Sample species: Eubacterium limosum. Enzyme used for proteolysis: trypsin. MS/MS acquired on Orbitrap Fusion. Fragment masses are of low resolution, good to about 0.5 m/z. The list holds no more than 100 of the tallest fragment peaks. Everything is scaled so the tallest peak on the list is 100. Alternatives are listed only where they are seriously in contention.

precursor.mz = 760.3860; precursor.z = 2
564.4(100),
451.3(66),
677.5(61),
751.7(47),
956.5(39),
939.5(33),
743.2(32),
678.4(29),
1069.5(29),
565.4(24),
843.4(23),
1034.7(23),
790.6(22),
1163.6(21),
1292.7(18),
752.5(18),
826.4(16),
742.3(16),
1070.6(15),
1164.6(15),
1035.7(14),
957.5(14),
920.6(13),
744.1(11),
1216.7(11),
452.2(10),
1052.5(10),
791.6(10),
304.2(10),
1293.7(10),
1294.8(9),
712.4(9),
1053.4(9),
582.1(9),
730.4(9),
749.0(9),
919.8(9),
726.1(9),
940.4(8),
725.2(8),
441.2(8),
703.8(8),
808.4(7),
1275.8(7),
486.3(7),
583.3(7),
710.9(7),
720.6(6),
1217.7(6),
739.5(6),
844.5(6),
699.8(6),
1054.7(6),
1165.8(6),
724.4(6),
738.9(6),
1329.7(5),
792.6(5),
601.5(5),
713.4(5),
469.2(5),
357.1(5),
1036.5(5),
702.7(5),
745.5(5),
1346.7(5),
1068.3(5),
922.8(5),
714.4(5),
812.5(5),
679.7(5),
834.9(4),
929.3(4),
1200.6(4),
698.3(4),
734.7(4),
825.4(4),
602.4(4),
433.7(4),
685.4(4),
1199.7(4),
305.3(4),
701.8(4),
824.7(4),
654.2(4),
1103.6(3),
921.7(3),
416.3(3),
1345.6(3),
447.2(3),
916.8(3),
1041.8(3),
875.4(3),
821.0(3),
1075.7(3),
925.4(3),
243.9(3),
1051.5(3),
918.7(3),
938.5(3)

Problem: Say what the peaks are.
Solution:
ion	m/z
y2	304.2
b3	357.1
y3	451.3
y3 M+1	452.2
b4-17	469.2
b4	486.3
y4	564.4
y4 M+1	565.4
y5	677.5
y5 M+1	678.4
b6-18	712.4
b6	730.4
precursor-18^2	751.7
y6	790.6
y6 M+1	791.6
b7-18	825.4
b7-17	826.4
b7	843.4
b7 M+1	844.5
b8-18	938.5
b8-17	939.5
b8-17 M+1	940.4
b8	956.5
b8 M+1	957.5
y8	1034.7
y8 M+1	1035.7
b9-17	1052.5
b9	1069.5
b9 M+1	1070.6
y9	1163.6
y9 M+1	1164.6
b10	1216.7
b10 M+1	1217.7
y10	1292.7
y10 M+1	1293.7

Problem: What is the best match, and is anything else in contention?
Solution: LNEEDEIILFER - very strong

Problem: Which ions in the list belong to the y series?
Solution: y2, y3, y4, y5, y6, y8, y9 and y10.

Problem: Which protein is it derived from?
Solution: FAD-dependent oxidoreductase (PTZ04_04865, A0ABT5UM93), residues 23 to 34; it is shared, with other genes numbering 2.